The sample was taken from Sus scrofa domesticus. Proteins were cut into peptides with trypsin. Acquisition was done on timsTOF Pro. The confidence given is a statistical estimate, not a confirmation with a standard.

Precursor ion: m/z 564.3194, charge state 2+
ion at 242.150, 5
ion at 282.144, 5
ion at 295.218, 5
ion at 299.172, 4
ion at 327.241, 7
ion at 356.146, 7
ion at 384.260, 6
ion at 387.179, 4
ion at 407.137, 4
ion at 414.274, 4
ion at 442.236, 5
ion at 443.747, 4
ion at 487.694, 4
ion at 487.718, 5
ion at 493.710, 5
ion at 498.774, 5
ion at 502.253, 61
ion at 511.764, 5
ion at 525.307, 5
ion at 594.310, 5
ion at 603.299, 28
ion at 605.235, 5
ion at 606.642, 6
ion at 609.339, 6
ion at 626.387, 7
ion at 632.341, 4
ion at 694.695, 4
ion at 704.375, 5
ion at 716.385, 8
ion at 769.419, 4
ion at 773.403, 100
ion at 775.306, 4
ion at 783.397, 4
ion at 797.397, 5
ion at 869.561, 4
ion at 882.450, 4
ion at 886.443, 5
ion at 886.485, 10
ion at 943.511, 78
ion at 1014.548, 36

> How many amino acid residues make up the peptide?
Residue count: 11.

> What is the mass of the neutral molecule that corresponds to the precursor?
Multiplying (m/z − 1.00728) by 2 gives a neutral mass of 1126.624 Da.

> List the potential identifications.
* IAGLGLTPEEK [99%]

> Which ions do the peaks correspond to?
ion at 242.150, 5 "b3+"
ion at 282.144, 5 "?"
ion at 295.218, 5 "?"
ion at 299.172, 4 "internal AGLG"
ion at 327.241, 7 "?"
ion at 356.146, 7 "internal PEE"
ion at 384.260, 6 "?"
ion at 387.179, 4 "?"
ion at 407.137, 4 "?"
ion at 414.274, 4 "?"
ion at 442.236, 5 "?"
ion at 443.747, 4 "y8++"
ion at 487.694, 4 "?"
ion at 487.718, 5 "?"
ion at 493.710, 5 "?"
ion at 498.774, 5 "y10-H2O++"
ion at 502.253, 61 "y4+"
ion at 511.764, 5 "?"
ion at 525.307, 5 "?"
ion at 594.310, 5 "?"
ion at 603.299, 28 "y5+"
ion at 605.235, 5 "?"
ion at 606.642, 6 "?"
ion at 609.339, 6 "?"
ion at 626.387, 7 "b7+"
ion at 632.341, 4 "?"
ion at 694.695, 4 "?"
ion at 704.375, 5 "?"
ion at 716.385, 8 "y6+"
ion at 769.419, 4 "?"
ion at 773.403, 100 "y7+"
ion at 775.306, 4 "?"
ion at 783.397, 4 "?"
ion at 797.397, 5 "?"
ion at 869.561, 4 "?"
ion at 882.450, 4 "?"
ion at 886.443, 5 "?"
ion at 886.485, 10 "y8+"
ion at 943.511, 78 "y9+"
ion at 1014.548, 36 "y10+"

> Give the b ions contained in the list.
b3 and b7.